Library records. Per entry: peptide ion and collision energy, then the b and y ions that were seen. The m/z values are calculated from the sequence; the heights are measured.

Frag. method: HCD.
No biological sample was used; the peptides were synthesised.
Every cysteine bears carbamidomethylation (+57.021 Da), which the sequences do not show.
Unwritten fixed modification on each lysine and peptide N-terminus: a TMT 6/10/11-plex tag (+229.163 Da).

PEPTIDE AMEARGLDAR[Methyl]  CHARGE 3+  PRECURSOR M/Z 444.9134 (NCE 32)
189.135 90 y1
260.172 949 y2
301.207 90 b1
351.206 20 y6++
375.199 60 y3
386.725 999 y7++
394.718 60 b5++
423.229 20 b6++
432.248 120 b2
451.246 20 y8++
479.771 20 b7++
488.283 60 y4
516.766 40 y9++
537.284 999 b8++
545.304 150 y5
561.290 360 b3
572.803 50 b9++
632.328 40 b4

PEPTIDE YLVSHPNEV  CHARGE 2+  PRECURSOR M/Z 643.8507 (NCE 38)
118.086 10 y1
247.129 20 y2
298.145 10 y5++
361.172 100 y3
393.234 270 b1
415.242 190 b5++
458.225 410 y4
463.768 20 b6++
506.318 430 b2
520.790 250 b7++
585.311 110 b8++
595.283 10 y5
605.386 559 b3
682.315 10 y6
692.418 999 b4
829.477 290 b5

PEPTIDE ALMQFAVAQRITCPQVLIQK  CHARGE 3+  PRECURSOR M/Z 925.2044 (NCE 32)
376.276 999 y1
504.334 500 y2
673.390 500 b4
892.524 500 y13++
1079.097 500 b17++

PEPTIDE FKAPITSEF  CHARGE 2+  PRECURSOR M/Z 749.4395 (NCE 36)
166.086 80 y1
295.129 30 y2
377.239 140 b1
382.161 20 y3
451.797 230 b4++
483.209 30 y4
508.339 999 b5++
558.863 799 b6++
602.379 579 b7++
666.900 669 b8++
693.345 80 y6
734.497 240 b2
764.383 20 y7
805.534 290 b3
902.586 40 b4
1015.670 130 b5
1116.718 70 b6
1121.640 80 y8
1203.750 20 b7
1332.793 20 b8

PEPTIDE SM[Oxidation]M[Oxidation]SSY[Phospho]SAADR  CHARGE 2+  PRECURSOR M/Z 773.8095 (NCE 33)
175.119 999 y1
290.146 130 y2
317.202 160 b1
361.183 100 y3
432.220 50 y4
464.238 70 b2
519.252 40 y5
611.273 30 b3
698.305 20 b4
762.282 20 y6
849.314 30 y7
936.346 40 y8
1083.381 10 y9

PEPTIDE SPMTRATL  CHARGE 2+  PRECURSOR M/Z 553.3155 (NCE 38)
132.102 166 y1
233.150 366 y2
317.202 999 b1
395.218 33 y7++
401.726 666 b5++
414.255 33 b2
437.244 100 b6++
460.288 67 y4
487.768 300 b7++
545.295 833 b3
561.336 67 y5
646.343 266 b4
692.376 67 y6
789.429 866 y7

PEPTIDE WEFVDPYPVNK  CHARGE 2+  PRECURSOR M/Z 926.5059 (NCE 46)
376.276 250 y1
416.250 490 b1
490.319 290 y2
545.292 999 b2
589.387 70 y3
686.440 370 y4
692.361 370 b3
791.429 80 b4
849.503 50 y5
906.456 300 b5
946.556 40 y6
1003.509 10 b6

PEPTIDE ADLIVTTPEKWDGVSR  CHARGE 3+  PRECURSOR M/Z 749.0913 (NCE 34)
175.119 170 y1
262.151 40 y2
301.207 100 b1
416.234 450 b2
418.241 999 y4
529.318 270 b3
533.268 40 y5
538.806 170 y7++
642.402 380 b4
651.854 250 y9++
702.378 70 y10++
719.347 50 y6
741.471 210 b5
752.901 100 y11++
763.963 80 b10++
802.436 90 y12++
842.518 70 b6
857.003 20 b11++
858.978 50 y13++
914.516 400 b12++
915.520 300 y14++
943.027 20 b13++
943.566 60 b7
973.033 40 y15++
992.561 30 b14++
1036.077 60 b15++
1076.605 10 y7
1169.661 10 b9
1302.700 50 y9

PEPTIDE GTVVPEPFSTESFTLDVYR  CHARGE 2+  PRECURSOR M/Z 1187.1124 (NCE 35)
175.119 130 y1
287.192 80 b1
338.182 40 y2
388.239 360 b2
437.251 360 y3
487.308 999 b3
552.278 40 y4
586.376 879 b4
665.362 30 y5
683.429 10 b5
766.409 30 y6
812.472 170 b6
913.478 20 y7
1000.510 80 y8
1056.593 30 b8
1129.552 20 y9
1143.625 20 b9
1230.600 20 y10
1317.632 50 y11
1373.715 10 b11
1460.747 10 b12
1561.753 130 y13
1690.796 10 y14
1886.917 20 y16

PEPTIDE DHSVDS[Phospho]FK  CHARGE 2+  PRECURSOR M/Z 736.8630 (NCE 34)
345.197 999 b1
376.276 569 y1
482.256 490 b2
523.344 549 y2
569.288 350 b3
668.357 270 b4
783.383 709 b5

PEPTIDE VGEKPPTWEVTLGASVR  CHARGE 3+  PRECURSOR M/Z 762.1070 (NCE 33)
175.119 500 y1
329.239 500 b1
436.784 999 b4++
485.310 250 b5++
515.303 250 b3
584.361 500 b7++
677.400 250 b8++
703.410 500 y7
706.880 250 y13++
741.922 999 b9++
791.456 500 b10++
802.478 500 y8
841.980 500 b11++
885.509 250 y14++
927.032 250 b13++
931.521 250 y9
978.541 500 y16++
1117.600 250 y10
1412.753 500 y13

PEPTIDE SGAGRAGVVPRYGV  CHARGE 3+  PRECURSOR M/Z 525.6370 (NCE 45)
118.086 140 y1
175.108 170 y2
296.166 80 y5++
317.202 100 b1
329.695 340 b5++
338.171 70 y3
374.224 240 b2
393.725 140 b7++
443.259 629 b8++
445.261 460 b3
492.793 799 b9++
494.272 60 y4
502.282 380 b4
541.319 130 b10++
591.325 999 y5
601.344 30 y12++
629.854 80 y13++
690.393 470 y6
789.462 110 y7
846.483 370 y8
885.510 50 b8
917.520 360 y9
984.579 50 b9

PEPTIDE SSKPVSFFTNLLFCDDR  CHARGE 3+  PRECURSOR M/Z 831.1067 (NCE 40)
175.119 869 y1
290.146 999 y2
317.202 150 b1
381.250 330 b3++
404.234 140 b2
405.173 80 y3
429.776 60 b4++
479.310 370 b5++
522.826 509 b6++
565.203 120 y4
596.361 400 b7++
669.895 300 b8++
712.272 250 y5
720.419 250 b9++
761.492 150 b3
777.440 529 b10++
825.356 230 y6
833.982 130 b11++
890.524 40 b12++
938.440 130 y7
957.613 60 b5
1044.645 60 b6
1052.483 160 y8
1153.531 190 y9
1159.101 40 b16++
1191.714 50 b7
1300.599 110 y10
1338.782 20 b8
1439.830 20 b9
1447.667 50 y11
1534.699 90 y12
1553.873 10 b10
1633.768 20 y13
1730.821 100 y14